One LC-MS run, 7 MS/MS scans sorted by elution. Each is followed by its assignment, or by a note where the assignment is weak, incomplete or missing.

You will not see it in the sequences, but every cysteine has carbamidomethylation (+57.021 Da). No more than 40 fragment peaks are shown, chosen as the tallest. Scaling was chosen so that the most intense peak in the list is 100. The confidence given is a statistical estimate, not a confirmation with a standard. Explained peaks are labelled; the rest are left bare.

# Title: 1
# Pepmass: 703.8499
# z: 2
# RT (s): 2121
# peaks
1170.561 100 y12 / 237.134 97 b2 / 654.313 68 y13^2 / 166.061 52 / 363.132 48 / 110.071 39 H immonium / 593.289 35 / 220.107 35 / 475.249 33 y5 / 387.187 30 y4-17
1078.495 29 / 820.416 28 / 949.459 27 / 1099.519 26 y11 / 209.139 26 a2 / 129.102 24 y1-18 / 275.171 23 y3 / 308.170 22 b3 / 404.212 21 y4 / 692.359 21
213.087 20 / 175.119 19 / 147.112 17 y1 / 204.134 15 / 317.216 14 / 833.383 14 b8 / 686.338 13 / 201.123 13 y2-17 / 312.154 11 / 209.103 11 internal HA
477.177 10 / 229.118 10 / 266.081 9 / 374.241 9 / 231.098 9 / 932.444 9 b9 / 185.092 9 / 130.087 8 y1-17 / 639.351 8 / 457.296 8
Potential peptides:
1. VHAEN(-17.03)GELVAEGAK (0.70)
Observed mass: 1405.685 Da

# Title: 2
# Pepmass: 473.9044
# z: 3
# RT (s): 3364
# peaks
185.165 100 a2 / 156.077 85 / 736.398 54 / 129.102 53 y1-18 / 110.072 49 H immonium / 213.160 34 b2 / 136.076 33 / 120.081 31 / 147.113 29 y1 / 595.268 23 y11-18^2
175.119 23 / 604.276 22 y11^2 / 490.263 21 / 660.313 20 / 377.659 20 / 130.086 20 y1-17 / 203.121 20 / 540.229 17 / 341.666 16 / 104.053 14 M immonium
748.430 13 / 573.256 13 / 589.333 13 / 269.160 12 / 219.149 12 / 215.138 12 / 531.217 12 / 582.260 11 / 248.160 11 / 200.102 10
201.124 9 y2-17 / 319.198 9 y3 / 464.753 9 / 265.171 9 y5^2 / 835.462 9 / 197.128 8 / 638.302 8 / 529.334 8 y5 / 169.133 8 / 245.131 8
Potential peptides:
1. VIMVTGDHPITAK plus a calcium ion in place of two protons (+37.947 Da), site not determined (0.40)
Observed mass: 1418.691 Da

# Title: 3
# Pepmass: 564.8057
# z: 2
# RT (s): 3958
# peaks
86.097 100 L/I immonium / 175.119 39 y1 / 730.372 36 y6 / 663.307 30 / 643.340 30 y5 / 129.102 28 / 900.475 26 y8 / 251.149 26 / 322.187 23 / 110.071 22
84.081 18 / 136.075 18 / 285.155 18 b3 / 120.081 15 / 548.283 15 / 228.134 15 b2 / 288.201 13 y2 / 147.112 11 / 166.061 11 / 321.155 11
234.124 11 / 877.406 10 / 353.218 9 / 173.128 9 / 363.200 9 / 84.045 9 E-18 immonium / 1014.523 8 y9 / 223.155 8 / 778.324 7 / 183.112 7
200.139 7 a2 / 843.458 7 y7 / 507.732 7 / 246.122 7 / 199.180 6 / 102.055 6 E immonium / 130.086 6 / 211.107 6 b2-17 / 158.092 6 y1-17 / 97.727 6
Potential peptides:
1. INGLSPEEIR isolated at M+1 (0.99)
PTMs: none; Molecular formula: C48H82N14O17; Organism: Mus musculus; Observed mass: 1127.597 Da (M+1 peak); Order taken from the database: P6-E8

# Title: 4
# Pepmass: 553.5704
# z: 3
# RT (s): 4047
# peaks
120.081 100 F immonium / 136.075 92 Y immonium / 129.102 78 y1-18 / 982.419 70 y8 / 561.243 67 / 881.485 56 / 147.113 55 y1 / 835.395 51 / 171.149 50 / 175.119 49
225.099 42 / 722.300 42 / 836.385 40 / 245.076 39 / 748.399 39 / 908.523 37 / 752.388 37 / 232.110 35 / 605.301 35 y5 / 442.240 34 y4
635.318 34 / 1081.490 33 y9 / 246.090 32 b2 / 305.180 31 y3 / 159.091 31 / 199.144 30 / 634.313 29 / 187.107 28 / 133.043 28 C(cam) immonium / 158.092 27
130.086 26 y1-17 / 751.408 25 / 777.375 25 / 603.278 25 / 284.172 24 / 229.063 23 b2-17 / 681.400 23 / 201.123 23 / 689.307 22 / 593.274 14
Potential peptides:
1. MNATCVDDFYHGTK (0.99)
PTMs: only the fixed ones; Molecular formula: C70H103N19O24S2; Mass error: +1.7 ppm; Organism: Mus musculus; Observed mass: 1657.689 Da; Peptide ends: one end was not made by the enzyme; Order taken from the database: M1-N2, A3-C5, D7-F9, G12-T13

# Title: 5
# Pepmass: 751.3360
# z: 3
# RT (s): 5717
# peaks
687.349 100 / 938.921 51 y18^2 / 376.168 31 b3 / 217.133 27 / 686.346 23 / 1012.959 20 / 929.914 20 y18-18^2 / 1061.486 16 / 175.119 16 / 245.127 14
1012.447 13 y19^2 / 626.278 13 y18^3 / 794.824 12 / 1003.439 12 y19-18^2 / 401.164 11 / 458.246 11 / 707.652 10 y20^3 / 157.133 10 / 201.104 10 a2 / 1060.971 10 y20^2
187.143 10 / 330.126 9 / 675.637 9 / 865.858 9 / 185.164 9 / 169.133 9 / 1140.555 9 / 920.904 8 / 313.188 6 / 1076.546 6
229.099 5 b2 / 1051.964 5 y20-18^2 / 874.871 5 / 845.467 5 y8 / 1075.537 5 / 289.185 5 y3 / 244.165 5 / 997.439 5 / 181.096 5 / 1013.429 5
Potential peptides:
1. MPFPVNHGASSEDSLLQDAAK with a calcium ion in place of two protons (+37.947 Da); the site is not settled (0.40)
Observed mass: 2250.986 Da

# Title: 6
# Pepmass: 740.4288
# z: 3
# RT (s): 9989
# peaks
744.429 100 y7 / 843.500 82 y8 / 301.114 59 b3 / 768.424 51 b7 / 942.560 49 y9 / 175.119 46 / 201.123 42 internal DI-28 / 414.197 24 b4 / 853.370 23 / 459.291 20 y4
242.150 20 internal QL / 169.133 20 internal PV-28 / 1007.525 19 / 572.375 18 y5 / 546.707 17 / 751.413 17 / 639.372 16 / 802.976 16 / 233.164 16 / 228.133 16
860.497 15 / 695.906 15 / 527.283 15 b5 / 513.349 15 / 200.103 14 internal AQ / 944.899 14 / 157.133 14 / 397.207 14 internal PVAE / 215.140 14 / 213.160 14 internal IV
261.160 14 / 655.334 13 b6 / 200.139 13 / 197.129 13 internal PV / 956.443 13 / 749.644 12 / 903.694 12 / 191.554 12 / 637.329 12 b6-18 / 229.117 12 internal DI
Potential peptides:
1. N(+0.98)GQLIQLPVAEIVVGDIAQIK (0.95)
PTMs: deamidation on N1; Molecular formula: C100H171N25O31; Mass error: +3.3 ppm; Organism: Mus musculus; Observed mass: 2218.265 Da; Order taken from the database: N1-Q3, P8-I12, G15-D16, A18-K21

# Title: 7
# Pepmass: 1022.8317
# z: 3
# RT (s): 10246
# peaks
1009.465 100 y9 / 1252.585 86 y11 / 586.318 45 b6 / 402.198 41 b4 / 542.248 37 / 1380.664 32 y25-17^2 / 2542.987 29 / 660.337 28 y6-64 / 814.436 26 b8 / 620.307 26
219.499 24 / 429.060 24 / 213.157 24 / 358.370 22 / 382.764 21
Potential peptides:
1. SSNLLAVETASLEEQLQGWGEVM(+15.99)LMADK isolated at M+1 (0.30)
2. SSNLLAVETASLEEQLQGWGEVMLM(+15.99)ADK isolated at M+1 (0.30)
Same sequence; the site is what is uncertain.
Observed mass: 3065.473 Da (M+1 peak)

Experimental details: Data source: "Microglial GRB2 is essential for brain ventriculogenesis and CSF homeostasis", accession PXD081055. The sample originates from Mus musculus. Recorded for this sample: material: whole brain; genotype: microglia-specific Grb2 knockout (Cx3cr1-Cre Grb2 fl/fl); health: hydrocephalus. Enzymatic digestion was performed using trypsin. The fragmentation method was HCD, and the measurements were made on Q Exactive Plus.